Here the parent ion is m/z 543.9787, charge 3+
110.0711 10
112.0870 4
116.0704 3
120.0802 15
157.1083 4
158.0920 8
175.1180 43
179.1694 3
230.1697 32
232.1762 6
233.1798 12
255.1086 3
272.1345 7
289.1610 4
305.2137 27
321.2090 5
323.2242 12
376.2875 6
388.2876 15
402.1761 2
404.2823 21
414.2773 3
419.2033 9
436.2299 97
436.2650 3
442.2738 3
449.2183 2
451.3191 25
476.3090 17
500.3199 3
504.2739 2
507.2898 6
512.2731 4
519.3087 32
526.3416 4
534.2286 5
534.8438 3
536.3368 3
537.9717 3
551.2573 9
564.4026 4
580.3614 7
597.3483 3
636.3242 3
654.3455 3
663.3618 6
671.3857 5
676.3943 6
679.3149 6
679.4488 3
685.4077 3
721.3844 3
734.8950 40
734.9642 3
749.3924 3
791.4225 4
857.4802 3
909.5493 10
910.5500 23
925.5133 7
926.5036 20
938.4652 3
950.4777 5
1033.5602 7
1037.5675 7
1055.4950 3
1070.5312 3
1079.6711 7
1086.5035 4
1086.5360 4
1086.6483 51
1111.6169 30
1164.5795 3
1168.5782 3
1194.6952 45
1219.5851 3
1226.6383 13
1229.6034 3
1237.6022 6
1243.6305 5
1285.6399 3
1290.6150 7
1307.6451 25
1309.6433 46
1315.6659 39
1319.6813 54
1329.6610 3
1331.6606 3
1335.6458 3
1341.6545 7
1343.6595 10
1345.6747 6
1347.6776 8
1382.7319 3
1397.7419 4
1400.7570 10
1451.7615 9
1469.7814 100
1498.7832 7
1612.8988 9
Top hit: [TMTpro]-VDK[TMTpro]QDFNR (0.99)
Modifications: a TMTpro tag on the N-terminus and a TMTpro tag on K3; Molecular formula: C59[13C]14H118N16[15N]4O21; Mass error: +0.7 ppm; Intensity explained: 35%; Cleavages seen: 7 of 7; Source protein: Rap guanine nucleotide exchange factor 3 (Rapgef3, Q8VCC8)
Assigned peaks: 112.0870 imm R-NH3, 120.0802 imm F, 157.1083 y1-H2O, 158.0920 y1-NH3, 175.1180 y1, 272.1345 y2-NH3, 289.1610 y2, 305.2137 tag ion, 376.2875 a1, 404.2823 b1, 419.2033 y3-NH3, 436.2299 y3, 476.3090 b3^2, 519.3087 b2, 534.2286 y4-NH3, 537.9717 precursor-H2O^3, 551.2573 y4, 671.3857 b6^2, 676.3943 int. DK[TMTpro]Q, 679.3149 y5, 791.4225 int. DK[TMTpro]QD, 1079.6711 b4, 1111.6169 y6, 1194.6952 b5, 1226.6383 y7

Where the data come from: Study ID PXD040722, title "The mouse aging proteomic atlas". The sample was taken from Mus musculus. The sample: strain: C57BL/6J; genotype: wild type; mixed in run: ages 6, 15, 24 and 30 months. Peptides were produced with trypsin as the protease. Source instrument: Orbitrap Fusion Lumos.